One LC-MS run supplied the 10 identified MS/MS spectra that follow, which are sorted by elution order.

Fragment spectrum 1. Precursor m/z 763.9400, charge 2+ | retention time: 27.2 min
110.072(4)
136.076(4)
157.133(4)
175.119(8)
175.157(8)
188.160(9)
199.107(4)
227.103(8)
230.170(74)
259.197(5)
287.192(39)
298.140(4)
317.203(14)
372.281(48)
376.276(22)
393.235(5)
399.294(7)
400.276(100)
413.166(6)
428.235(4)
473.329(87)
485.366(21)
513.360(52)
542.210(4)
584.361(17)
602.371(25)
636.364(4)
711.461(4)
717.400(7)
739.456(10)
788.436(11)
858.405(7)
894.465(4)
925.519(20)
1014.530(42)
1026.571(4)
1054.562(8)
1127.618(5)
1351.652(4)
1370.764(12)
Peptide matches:
#1 (tmt)-GIIPEADEPK(tmt) [99%]
Mass error: -6.7 ppm
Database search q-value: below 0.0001
Order not fixed by the main ion series: P4-E5
Peaks accounted for: 199.11 = int PE-CO | 227.10 = int PE | 230.17 = cleaved tag | 259.20 = a1 | 287.19 = b1 | 298.14 = int PEA | 372.28 = a2 | 376.28 = y1 | 400.28 = b2 | 413.17 = int PEAD | 473.33 = y2 | 485.37 = a3 | 513.36 = b3 | 542.21 = int PEADE | 584.36 = y3-H2O | 602.37 = y3 | 711.46 = a5 | 717.40 = y4 | 739.46 = b5 | 788.44 = y5 | 925.52 = b7 | 1014.53 = y7 | 1026.57 = a8 | 1054.56 = b8 | 1127.62 = y8

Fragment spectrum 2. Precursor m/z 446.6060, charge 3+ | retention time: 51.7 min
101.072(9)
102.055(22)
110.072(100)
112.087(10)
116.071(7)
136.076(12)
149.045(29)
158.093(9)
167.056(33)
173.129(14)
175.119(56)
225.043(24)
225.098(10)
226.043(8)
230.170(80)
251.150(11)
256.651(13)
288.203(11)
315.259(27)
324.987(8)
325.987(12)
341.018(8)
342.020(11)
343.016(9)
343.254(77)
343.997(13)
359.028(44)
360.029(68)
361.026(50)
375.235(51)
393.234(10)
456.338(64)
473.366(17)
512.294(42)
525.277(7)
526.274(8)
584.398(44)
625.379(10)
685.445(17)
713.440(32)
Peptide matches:
#1 (tmt)-ILQELHSLR [99%]
Mass error: -5.1 ppm
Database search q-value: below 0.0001
Order not fixed by the main ion series: none
Peaks accounted for: 101.07 = immonium Q | 102.06 = immonium E | 110.07 = immonium H | 112.09 = immonium R-NH3 | 158.09 = y1-NH3 | 175.12 = y1 | 225.10 = int HS | 230.17 = cleaved tag | 251.15 = int LH | 256.65 = y4²⁺ | 288.20 = y2 | 315.26 = a1 | 343.25 = b1 | 375.24 = y3 | 456.34 = b2 | 512.29 = y4 | 584.40 = b3 | 625.38 = y5 | 685.45 = a4 | 713.44 = b4

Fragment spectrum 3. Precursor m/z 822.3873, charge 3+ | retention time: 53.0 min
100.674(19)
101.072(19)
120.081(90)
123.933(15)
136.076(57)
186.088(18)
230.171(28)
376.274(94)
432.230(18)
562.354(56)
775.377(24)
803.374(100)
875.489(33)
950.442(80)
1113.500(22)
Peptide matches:
#1 (tmt)-SDNQEFYQDSFGQQWK(tmt) [90%]
Mass error: -12.2 ppm
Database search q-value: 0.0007
Order not fixed by the main ion series: S1-D2, N3-E5, Q8-F11, G12-Q14
Peaks accounted for: 101.07 = immonium Q | 120.08 = immonium F | 136.08 = immonium Y | 186.09 = int GQ | 230.17 = cleaved tag | 376.27 = y1 | 432.23 = b2 | 562.35 = y2 | 775.38 = a5 | 803.37 = b5 | 875.49 = y5 | 950.44 = b6 | 1113.50 = b7

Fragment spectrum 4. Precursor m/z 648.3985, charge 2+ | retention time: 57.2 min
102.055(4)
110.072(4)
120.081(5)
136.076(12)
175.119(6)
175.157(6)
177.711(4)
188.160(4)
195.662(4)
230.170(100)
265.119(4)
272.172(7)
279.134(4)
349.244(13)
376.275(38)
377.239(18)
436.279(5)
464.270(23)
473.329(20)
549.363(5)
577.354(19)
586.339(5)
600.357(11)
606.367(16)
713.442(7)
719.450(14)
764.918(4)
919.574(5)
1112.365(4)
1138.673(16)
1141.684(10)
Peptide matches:
#1 (tmt)-FSILTEK(tmt) [99%]
Mass error: -6.0 ppm
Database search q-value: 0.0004
Order not fixed by the main ion series: T5-E6
Peaks accounted for: 102.06 = immonium E | 120.08 = immonium F | 230.17 = cleaved tag | 349.24 = a1 | 376.28 = y1 | 377.24 = b1 | 436.28 = a2 | 464.27 = b2 | 549.36 = a3 | 577.35 = b3 | 606.37 = y3 | 719.45 = y4 | 919.57 = y6

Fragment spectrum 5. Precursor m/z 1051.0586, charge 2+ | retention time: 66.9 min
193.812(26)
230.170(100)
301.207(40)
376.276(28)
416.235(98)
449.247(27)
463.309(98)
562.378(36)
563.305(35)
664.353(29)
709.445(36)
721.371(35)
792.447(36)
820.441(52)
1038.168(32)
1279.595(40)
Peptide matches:
#1 (tmt)-ADFTGVSEENIFVSK(tmt) [99%]
Mass error: -5.6 ppm
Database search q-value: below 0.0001
Order not fixed by the main ion series: S7-N10
Peaks accounted for: 230.17 = cleaved tag | 301.21 = b1 | 376.28 = y1 | 416.24 = b2 | 463.31 = y2 | 562.38 = y3 | 563.31 = b3 | 664.35 = b4 | 709.45 = y4 | 721.37 = b5 | 792.45 = a6 | 820.44 = b6 | 1279.60 = b10

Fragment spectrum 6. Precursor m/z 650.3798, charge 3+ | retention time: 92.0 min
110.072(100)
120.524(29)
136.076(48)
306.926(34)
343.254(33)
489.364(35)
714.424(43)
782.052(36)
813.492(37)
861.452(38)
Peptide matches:
#1 (tmt)-IIEEVYQNEILK(tmt) [90%]
Mass error: -5.7 ppm
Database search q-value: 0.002
Order not fixed by the main ion series: I2-E4, Y6-I10, L11-K12
Peaks accounted for: 136.08 = immonium Y | 343.25 = b1 | 489.36 = y2 | 714.42 = b4 | 813.49 = b5

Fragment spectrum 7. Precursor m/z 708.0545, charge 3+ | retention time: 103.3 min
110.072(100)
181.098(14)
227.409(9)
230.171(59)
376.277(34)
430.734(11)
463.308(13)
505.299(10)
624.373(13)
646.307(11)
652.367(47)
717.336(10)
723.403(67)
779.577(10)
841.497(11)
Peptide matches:
#1 (tmt)-AFGFAHLESLLEDSK(tmt) [90%]
Mass error: -4.5 ppm
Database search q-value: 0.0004
Order not fixed by the main ion series: A1-G3, L7-D13
Peaks accounted for: 110.07 = immonium H | 230.17 = cleaved tag | 376.28 = y1 | 430.73 = b6²⁺ | 463.31 = y2 | 505.30 = b3 | 624.37 = a4 | 652.37 = b4 | 723.40 = b5

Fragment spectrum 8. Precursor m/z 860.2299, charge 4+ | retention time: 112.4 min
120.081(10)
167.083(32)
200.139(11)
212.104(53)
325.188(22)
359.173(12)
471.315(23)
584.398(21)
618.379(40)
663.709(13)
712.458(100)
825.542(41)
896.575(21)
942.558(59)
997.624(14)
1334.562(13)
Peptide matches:
#1 (tmt)-QLIQIATSSDDVLQVPSFPNLPNIQNK(tmt) [90%]
Mass error: -1.9 ppm
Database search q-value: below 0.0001
Order not fixed by the main ion series: Q1-L2, S8-L21, P22-I24, Q25-K27
Peaks accounted for: 120.08 = immonium F | 212.10 = int PN | 325.19 = int QVP | 359.17 = int FPN | 471.32 = b2 | 584.40 = b3 | 618.38 = y3 | 712.46 = b4 | 825.54 = b5 | 896.58 = b6 | 942.56 = y6 | 997.62 = b7

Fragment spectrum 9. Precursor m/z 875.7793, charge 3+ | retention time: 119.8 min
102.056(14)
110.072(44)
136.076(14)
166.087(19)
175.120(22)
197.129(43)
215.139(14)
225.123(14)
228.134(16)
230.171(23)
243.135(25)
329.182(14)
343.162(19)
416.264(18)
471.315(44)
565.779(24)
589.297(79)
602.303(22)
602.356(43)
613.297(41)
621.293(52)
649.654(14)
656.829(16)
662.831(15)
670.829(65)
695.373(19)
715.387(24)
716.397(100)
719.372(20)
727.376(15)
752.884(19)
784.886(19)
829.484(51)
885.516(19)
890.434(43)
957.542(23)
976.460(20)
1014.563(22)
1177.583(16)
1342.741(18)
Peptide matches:
#1 (tmt)-EENLNM(ox)HQVLDQTLLELNNL [90%]
Mass error: -6.0 ppm
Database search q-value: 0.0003
Order not fixed by the main ion series: E1-N3, N5-M6, H7-Q8, Q12-L20
Peaks accounted for: 102.06 = immonium E | 110.07 = immonium H | 228.13 = y2-H2O | 230.17 = cleaved tag | 343.16 = y3-NH3 | 602.30 = b3 | 621.29 = b8²⁺ | 670.83 = b9²⁺ | 715.39 = b4 | 727.38 = b10²⁺ | 784.89 = b11²⁺ | 890.43 = b13-H2O²⁺ | 976.46 = b6 | 1177.58 = b8-CH4SO
Further peaks fit a co-eluting peptide: (tmt)-QLMNLQTQVTNLEEQIVQLR (3+), giving 175.12 = y1 | 416.26 = y3 | 471.32 = b2 | 602.36 = b3 | 716.40 = b4 | 829.48 = b5 | 885.52 = y7 | 957.54 = b6 | 1014.56 = y8 | 1342.74 = y11

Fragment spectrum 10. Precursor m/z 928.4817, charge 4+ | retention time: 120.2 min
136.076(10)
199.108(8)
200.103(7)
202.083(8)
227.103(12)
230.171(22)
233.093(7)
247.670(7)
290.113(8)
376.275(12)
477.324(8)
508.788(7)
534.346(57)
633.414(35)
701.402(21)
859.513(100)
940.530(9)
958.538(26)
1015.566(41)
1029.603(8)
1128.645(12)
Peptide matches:
#1 (tmt)-VEGSVGTVGISNFAQEALGDVVYC(cam)GLPEVGTK(tmt) [90%]
Mass error: -8.1 ppm
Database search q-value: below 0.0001
Order not fixed by the main ion series: V1-V5, G6-V8, S11-C24, G25-L26, P27-E28
Peaks accounted for: 136.08 = immonium Y | 199.11 = int PE-CO | 200.10 = int AQ | 202.08 = int SN | 227.10 = int PE | 230.17 = cleaved tag | 376.28 = y1 | 477.32 = y2 | 534.35 = y3 | 633.41 = y4 | 701.40 = b5 | 859.51 = y6 | 940.53 = b8-H2O | 958.54 = b8 | 1015.57 = b9 | 1029.60 = y8 | 1128.65 = b10

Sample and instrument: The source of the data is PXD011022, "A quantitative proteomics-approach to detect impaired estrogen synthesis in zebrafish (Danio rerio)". The biological source of the sample is Danio rerio. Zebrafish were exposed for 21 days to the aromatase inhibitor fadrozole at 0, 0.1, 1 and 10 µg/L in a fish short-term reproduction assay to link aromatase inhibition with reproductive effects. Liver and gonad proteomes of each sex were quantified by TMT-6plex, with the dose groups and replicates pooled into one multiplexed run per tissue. Proteolytic enzyme: trypsin. Which instrument? Q Exactive.